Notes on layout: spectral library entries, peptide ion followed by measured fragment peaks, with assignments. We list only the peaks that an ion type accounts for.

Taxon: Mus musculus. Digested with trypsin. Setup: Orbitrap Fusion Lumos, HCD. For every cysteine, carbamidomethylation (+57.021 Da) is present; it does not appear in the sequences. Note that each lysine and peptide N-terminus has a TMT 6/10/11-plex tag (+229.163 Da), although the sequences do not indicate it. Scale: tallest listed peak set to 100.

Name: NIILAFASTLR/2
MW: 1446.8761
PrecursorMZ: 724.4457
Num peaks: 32
120.081 21 immonium F
158.092 10 y1-NH3
175.119 48 y1
187.144 8 int(TL-CO)
215.139 18 int(TL)
230.170 67 cleaved tag
271.176 12 y2-NH3
288.203 7 y2
316.218 16 a1
344.213 94 b1
383.212 8 y7 2+
429.302 44 a2
457.297 71 b2
476.282 8 y4
542.386 9 a3
547.320 7 y5
570.381 68 b3
683.465 74 b4
694.388 15 y6
715.440 14 p-H2O 2+
715.933 27 p-NH3 2+
754.502 100 b5
765.425 43 y7
873.574 8 a6
878.509 60 y8
901.570 38 b6
972.608 29 b7
991.593 81 y9
1041.629 11 b8-H2O
1059.638 13 b8
1104.677 57 y10
1142.678 14 b9-H2O
ID confidence: secure, 99%

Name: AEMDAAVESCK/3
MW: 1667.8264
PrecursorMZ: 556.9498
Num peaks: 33
133.043 3 immonium C(cam)
201.123 3 int(VE-CO)
229.118 3 int(VE)
230.170 13 cleaved tag
248.070 1 int(SC)
260.144 2 y2-NH3 2+
268.657 5 y2 2+
273.213 1 a1
301.207 3 b1
312.173 2 y3 2+
376.276 32 y1
402.255 1 a2
430.250 10 b2
519.280 2 y2-NH3
533.296 1 a3
536.307 27 y2
543.281 1 b3-H2O
561.291 7 b3
605.329 2 y3-H2O
623.339 52 y3
658.307 1 b4-H2O
676.318 88 b4
719.360 6 a5
734.371 16 y4-H2O
747.355 94 b5
752.381 42 y4
790.397 16 a6
800.382 2 b6-H2O
818.392 100 b6
851.449 6 y5
889.465 2 a7
917.460 10 b7
1046.502 2 b8
ID confidence: secure, 99%